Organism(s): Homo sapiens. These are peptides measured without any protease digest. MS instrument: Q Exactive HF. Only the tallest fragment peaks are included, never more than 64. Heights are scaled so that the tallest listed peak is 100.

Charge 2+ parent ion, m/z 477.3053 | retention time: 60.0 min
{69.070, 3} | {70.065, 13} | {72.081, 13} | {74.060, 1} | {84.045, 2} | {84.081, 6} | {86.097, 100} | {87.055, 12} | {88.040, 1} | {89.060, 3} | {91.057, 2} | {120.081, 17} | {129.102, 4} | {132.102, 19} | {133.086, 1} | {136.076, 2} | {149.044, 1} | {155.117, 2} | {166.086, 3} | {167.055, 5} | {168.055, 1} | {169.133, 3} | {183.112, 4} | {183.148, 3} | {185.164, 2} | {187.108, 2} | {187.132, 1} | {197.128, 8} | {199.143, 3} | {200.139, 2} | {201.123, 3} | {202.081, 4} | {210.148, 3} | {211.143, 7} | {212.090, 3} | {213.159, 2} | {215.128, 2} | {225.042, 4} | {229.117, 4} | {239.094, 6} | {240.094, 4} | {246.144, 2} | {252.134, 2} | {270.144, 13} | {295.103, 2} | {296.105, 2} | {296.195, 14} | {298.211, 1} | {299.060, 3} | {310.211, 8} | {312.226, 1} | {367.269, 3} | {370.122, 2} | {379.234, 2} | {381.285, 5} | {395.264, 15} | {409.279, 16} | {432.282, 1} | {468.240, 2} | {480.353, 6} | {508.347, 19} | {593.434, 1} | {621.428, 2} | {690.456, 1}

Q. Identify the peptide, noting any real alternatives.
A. LPVVVISNI
Assignment confidence: 99%
Other candidates: -

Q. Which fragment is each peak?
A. 86.097 L/I immonium, 508.347 b5, 132.102 y1, 409.279 b4, 395.264 internal-PVVV, 296.195 internal-PVV, 70.065 P immonium, 72.081 V immonium, 87.055 N immonium, 310.211 b3, 197.128 internal-PV, 211.143 b2, 480.353 a5, 381.285 a4, 183.112 internal-IS-H2O, 202.081 internal-SN, 229.117 y2-NH3, 199.143 internal-VV, 169.133 internal-PV-CO, 183.148 a2, 201.123 internal-IS, 246.144 y2, 621.428 b6, 213.159 internal-VI, 185.164 internal-VI-CO, 593.434 a6, 312.226 internal-VVI, 298.211 internal-VVV, 690.456 b7-H2O

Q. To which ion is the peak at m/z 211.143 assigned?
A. Ion: b2. m/z: 211.143. Corresponds to the first 2 residues (LP), charge 1+.

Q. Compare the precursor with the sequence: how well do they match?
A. The calculated m/z is 477.3051, so the error is +0.3 ppm.